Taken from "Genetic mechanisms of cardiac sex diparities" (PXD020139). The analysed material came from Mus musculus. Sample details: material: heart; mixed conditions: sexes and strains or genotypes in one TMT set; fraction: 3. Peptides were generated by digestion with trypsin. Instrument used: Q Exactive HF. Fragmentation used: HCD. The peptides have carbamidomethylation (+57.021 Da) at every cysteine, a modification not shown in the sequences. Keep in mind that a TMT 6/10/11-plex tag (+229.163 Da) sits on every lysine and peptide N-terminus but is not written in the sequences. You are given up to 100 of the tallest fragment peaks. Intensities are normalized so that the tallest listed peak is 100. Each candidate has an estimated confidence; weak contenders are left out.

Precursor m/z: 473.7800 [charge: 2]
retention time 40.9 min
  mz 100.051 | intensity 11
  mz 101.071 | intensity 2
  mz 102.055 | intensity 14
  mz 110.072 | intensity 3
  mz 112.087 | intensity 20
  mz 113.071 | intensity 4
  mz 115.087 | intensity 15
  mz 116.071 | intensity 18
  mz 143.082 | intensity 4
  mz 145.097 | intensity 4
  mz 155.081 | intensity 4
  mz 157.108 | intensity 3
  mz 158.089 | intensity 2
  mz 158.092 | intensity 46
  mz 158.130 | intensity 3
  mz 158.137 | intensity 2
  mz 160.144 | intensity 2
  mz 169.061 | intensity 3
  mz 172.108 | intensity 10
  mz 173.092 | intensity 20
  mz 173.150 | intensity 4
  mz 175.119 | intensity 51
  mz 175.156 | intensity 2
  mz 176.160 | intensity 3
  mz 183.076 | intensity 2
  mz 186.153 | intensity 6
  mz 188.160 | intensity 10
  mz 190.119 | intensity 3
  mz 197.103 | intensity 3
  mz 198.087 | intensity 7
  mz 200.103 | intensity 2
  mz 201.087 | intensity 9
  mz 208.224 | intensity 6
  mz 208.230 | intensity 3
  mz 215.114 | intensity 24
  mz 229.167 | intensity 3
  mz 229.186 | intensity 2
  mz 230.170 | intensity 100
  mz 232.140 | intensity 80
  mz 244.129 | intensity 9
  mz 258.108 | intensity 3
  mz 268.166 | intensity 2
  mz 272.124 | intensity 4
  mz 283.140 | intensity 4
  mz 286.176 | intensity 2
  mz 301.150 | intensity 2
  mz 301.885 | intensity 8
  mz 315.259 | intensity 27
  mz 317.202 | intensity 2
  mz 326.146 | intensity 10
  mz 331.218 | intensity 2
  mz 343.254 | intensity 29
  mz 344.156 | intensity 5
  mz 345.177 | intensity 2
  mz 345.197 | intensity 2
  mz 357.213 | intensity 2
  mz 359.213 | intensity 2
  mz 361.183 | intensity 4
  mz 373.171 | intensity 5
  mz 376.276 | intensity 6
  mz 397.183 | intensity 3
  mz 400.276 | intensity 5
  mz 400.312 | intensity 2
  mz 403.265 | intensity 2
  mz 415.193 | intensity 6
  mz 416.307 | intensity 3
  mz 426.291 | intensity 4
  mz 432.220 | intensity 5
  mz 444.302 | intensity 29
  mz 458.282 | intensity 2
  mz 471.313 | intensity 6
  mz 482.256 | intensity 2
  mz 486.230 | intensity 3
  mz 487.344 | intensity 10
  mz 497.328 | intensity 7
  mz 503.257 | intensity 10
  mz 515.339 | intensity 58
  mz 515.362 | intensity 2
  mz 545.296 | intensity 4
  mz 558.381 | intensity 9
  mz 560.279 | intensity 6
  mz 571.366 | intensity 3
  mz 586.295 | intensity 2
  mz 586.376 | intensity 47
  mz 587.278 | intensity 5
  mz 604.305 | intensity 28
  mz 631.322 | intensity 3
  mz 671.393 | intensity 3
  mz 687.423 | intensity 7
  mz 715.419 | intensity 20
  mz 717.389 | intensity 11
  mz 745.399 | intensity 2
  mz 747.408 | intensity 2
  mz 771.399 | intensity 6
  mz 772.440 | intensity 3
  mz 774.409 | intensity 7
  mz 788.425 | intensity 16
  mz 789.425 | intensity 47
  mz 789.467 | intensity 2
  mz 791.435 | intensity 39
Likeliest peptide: ITAAEGR (confident)
Matched intensity: 69%; Bonds covered: 6 of 6; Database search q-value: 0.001; From protein: MICOS complex subunit Mic60 (Immt, Q8CAQ8); Location: 323-329; Protein's organism: Mus musculus; Observed mass: 945.545 Da; Peptide ends: one end was not made by the enzyme; Order not fixed by the main ion series: none
Assignments:
E immonium 102.055
R-NH3 immonium 112.087
internal AA-CO 115.087
internal AA 143.082
internal TA-CO 145.097
internal TA-H2O 155.081
y1-H2O 157.108
y1-NH3 158.092
internal TA 173.092
y1 175.119
internal AE-H2O 183.076
internal AE 201.087
y2-NH3 215.114
whole tag 230.170
y2 232.140
internal TAA 244.129
internal AEG 258.108
internal AAE 272.124
a1 315.259
b1 343.254
y3-NH3 344.156
y3 361.183
internal TAAE 373.171
y4-NH3 415.193
a2 416.307
b2-H2O 426.291
y4 432.220
b2 444.302
y5-NH3 486.230
a3 487.344
b3-H2O 497.328
y5 503.257
b3 515.339
a4 558.381
y6-H2O 586.295
b4 586.376
y6-NH3 587.278
y6 604.305
a5 687.423
b5 715.419
b6 772.440